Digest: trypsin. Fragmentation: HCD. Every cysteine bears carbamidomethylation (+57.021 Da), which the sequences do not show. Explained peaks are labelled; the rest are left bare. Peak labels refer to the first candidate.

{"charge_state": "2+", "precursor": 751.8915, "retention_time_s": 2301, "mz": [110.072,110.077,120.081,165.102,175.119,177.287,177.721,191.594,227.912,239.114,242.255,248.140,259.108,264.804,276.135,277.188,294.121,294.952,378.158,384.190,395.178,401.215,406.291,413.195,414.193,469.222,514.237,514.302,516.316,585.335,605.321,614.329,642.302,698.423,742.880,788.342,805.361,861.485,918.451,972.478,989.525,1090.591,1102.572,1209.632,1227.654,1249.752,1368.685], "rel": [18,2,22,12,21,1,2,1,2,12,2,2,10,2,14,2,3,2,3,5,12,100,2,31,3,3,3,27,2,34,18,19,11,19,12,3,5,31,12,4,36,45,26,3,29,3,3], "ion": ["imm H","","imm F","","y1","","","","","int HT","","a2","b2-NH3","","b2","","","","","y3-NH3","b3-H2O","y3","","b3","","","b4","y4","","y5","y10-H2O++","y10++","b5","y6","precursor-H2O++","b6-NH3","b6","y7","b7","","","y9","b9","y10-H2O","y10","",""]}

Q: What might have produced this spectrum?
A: FQHTQYLALPER
How sure: 99%

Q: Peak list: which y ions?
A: y1, y3, y4, y5, y6, y7, y9 and y10.